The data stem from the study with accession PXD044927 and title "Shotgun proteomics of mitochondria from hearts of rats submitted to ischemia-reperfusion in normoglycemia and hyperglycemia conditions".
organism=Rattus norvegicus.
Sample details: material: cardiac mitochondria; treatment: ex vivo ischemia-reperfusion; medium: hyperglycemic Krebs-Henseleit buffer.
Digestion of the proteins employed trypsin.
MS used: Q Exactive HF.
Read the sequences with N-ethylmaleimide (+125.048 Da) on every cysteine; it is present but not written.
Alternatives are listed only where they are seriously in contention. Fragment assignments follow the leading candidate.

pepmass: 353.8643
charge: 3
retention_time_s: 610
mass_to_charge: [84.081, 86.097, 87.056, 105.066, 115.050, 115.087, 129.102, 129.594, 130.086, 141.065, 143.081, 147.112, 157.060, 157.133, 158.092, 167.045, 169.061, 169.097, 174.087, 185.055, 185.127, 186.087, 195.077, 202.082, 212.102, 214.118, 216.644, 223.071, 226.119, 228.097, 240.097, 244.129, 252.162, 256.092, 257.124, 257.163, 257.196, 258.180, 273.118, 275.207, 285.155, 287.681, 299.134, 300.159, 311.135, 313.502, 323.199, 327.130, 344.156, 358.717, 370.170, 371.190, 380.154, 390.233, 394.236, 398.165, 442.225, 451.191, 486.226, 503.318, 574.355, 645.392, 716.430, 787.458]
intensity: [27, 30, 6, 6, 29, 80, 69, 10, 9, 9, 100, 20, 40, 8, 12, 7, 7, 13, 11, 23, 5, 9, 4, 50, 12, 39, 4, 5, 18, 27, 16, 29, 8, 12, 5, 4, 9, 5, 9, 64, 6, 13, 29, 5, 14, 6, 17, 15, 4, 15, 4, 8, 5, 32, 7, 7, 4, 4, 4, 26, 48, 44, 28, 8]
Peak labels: y1+ +K (147.11) | y2+ +K (275.21) | y3+ +D (390.23) | y4+ +L (503.32) | y4++ (252.16) | y5+ +A (574.36) | y5++ (287.68) | y6+ +A (645.39) | y6++ (323.20) | y7+ +A (716.43) | y7++ (358.72) | y8+ +A (787.46) | y8++ (394.24) | b2+ +SN (202.08) | b3+ +A (273.12) | b4+ +A (344.16) | b6+ +AA (486.23) | y1-H2O+ (129.10) | y1-NH3+ (130.09) | y2-H2O+ (257.20) | y2-NH3+ (258.18) | y2-NH3++ (129.59) | b2-NH3+ (185.06) | b3-NH3+ (256.09) | b4-NH3+ (327.13) | b5-NH3+ (398.17) | a2+ (174.09) | AA-CO internal (115.09) | AA internal (143.08) | AL-CO internal (157.13) | NA-CO internal (158.09) | AL internal (185.13) | NA internal (186.09) | AAA internal (214.12) | DK internal (244.13) | NAA internal (257.12) | AAAA internal (285.16) | AALD internal (371.19) | imm(K-NH3) (84.08) | imm(L/I) (86.10) | imm(N) (87.06)
Proposed peptide: SNAAAAALDKK
Estimated confidence: 0.99
Calculated monoisotopic mass: 1058.5720 Da | Matched intensity: 77% | Observed mass: 1058.571 Da | Order taken from the database: S1-N2